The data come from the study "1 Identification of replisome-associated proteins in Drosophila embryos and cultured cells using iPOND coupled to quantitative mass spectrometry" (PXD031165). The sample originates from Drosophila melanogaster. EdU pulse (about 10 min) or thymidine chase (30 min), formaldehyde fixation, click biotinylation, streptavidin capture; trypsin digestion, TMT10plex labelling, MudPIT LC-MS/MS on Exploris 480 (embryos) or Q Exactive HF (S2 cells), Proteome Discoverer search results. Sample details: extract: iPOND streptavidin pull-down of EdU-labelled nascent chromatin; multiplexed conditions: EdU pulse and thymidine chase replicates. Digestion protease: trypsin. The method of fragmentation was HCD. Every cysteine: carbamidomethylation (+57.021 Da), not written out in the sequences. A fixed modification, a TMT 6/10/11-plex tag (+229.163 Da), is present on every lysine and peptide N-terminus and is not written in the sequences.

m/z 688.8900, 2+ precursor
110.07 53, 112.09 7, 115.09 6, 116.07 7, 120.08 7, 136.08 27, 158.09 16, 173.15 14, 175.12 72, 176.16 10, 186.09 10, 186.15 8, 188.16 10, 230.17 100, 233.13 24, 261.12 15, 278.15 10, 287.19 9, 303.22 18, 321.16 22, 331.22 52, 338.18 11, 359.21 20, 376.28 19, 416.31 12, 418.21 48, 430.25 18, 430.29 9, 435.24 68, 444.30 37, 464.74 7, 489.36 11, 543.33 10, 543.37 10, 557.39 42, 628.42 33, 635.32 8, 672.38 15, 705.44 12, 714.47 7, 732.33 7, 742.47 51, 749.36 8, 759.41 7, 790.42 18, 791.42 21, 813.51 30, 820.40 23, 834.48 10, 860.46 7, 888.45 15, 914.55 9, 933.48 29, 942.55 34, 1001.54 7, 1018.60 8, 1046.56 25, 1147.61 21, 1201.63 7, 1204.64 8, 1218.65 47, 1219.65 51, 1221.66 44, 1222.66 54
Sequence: TILANAEPYR, 0.99
Modifications: only the fixed ones
Chemical formula: C59[13C]4H102N15[15N]O18
Share of listed intensity explained: 59%
Bond coverage: 9 of 9
Protein: RE14391p (Sec63, Q9VS57)
Protein positions: 60-69
Organism: Drosophila melanogaster
Order not fixed by the main ion series: none
Annotation: 112.09 is R-NH3 immonium, 136.08 is Y immonium, 158.09 is y1-NH3, 175.12 is y1, 186.09 is AN internal, 230.17 is tag ion, 233.13 is PY-CO internal, 261.12 is PY internal, 303.22 is a1, 321.16 is y2-NH3, 331.22 is b1, 338.18 is y2, 416.31 is a2, 418.21 is y3-NH3, 435.24 is y3, 444.30 is b2, 557.39 is b3, 628.42 is b4, 635.32 is y5, 714.47 is a5, 732.33 is y6-NH3, 742.47 is b5, 749.36 is y6, 813.51 is b6, 820.40 is y7, 914.55 is a7, 933.48 is y8, 942.55 is b7, 1046.56 is y9